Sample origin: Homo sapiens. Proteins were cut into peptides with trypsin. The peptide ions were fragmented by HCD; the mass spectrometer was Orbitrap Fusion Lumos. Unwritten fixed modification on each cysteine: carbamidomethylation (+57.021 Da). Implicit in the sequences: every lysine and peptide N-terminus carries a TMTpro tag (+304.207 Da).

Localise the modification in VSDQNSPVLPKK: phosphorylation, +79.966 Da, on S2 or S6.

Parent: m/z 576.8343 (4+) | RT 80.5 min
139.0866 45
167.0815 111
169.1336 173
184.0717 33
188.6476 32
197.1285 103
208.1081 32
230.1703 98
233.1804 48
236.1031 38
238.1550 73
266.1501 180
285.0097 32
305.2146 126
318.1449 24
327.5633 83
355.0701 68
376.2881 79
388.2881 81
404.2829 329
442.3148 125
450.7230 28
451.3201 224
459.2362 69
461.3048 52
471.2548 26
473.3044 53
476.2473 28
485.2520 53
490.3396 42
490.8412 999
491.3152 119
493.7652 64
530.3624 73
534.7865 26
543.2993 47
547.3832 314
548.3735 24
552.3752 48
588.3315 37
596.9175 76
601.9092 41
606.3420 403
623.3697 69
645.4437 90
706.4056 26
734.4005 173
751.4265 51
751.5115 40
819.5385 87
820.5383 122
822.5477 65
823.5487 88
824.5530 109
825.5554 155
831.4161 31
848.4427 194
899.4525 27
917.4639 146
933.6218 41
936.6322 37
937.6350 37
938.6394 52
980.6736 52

The modification is placed on S6, which gives VSDQNS(ph)PVLPKK. The ion evidence from b3 at 606.3420, b4 at 734.4005 and b5 at 848.4427 matches a modified S6 and not a modification on S2.

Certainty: 0.99
Identified fragments:
490.84: y3++
606.34: b3
404.28: b1
547.38: y4++
451.32: y1
848.44: b5
169.13: internal-PV-CO
734.40: b4
917.46: b6-H3PO4
305.21: whole tag
442.31: y2++
491.32: b2
197.13: internal-PV
645.44: y6++
327.56: y3+++
376.29: a1
596.92: y5++
530.36: internal-PK
473.30: b2-H2O
980.67: y3
588.33: b3-H2O
831.42: b5-NH3
706.41: a4